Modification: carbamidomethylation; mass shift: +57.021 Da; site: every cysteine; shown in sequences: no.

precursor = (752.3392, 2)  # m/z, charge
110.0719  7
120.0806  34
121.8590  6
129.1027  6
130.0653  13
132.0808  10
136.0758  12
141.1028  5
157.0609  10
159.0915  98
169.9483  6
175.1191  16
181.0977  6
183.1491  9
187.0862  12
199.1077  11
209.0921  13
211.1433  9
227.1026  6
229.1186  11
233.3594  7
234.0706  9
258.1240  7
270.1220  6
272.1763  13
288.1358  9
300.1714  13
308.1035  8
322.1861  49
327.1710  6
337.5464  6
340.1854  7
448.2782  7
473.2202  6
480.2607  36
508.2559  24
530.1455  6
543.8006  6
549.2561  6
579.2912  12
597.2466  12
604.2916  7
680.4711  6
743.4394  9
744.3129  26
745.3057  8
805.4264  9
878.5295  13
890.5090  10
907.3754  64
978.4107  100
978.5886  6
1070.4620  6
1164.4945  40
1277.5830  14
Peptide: EPLWAYFCDFR - 0.99
Molecular formula: C72H94N16O18S | Error: -0.9 ppm | Explained intensity: 69% | From protein: Non-receptor tyrosine-protein kinase TYK2 (TYK2, P29597) | Residues: 371-381 | Species: Homo sapiens
Assigned peaks: imm F (120.08), imm Y (136.08), imm W (159.09), y1 (175.12), int PL-CO (183.15), a2 (199.11), b2-H2O (209.09), int PL (211.14), b2 (227.10), int WA (258.12), int LW-CO (272.18), int LW (300.17), int FC (308.10), y2 (322.19), b3 (340.19), b4-H2O (508.26), b5-H2O (579.29), y4 (597.25), y5 (744.31), y5 iso1 (745.31), y6 (907.38), y7 (978.41), y8 (1164.49), y9 (1277.58)

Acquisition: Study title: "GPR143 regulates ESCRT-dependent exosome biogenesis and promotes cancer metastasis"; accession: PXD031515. Derived from Homo sapiens. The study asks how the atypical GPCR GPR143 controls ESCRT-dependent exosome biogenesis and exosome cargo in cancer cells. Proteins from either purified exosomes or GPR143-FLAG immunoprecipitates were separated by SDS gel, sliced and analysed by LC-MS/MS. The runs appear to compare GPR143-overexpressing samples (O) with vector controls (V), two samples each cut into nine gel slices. Source instrument: Q Exactive.